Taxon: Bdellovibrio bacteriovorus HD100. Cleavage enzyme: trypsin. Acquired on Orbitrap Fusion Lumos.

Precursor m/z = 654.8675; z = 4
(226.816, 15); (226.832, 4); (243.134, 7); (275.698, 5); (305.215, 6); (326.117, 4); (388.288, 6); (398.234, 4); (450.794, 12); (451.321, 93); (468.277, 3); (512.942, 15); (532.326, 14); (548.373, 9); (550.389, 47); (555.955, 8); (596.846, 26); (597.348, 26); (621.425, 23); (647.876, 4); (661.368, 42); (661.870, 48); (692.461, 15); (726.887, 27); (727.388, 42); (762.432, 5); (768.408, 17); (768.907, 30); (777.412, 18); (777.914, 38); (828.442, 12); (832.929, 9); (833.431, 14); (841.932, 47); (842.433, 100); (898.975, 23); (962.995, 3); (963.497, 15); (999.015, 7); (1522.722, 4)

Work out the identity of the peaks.
451.321 y1, 550.389 y2, 275.698 y2 2+, 621.425 y3, 692.461 y4, 468.277 b1, 450.794 b2 2+, 532.326 b3 2+, 596.846 b4 2+, 661.368 b5 2+, 726.887 b6 2+, 777.412 b7 2+, 841.932 b8 2+, 962.995 b10 2+, 768.408 b7-H2O 2+, 832.929 b8-H2O 2+, 243.134 int(EL), 305.215 tag ion, 597.348 b4 2+ isotope, 661.870 b5 2+ isotope, 727.388 b6 2+ isotope, 768.907 b7-H2O 2+ isotope, 833.431 b8-H2O 2+ isotope

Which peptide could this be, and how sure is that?
[+304.2071]-YK[+304.2071]YEEMTELEAAVK[+304.2071] - 99%

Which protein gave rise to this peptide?
Peptide deformylase (def, Q6MJL6), residues 72 to 85.

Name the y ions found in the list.
y1, y2, y3 and y4.

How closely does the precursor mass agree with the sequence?
The expected m/z is 654.8657, making the error +2.7 ppm.

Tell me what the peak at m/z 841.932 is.
The signal at m/z 841.932 corresponds to b8 2+, namely the first 8 residues (YKYEEMTE), charge 2+.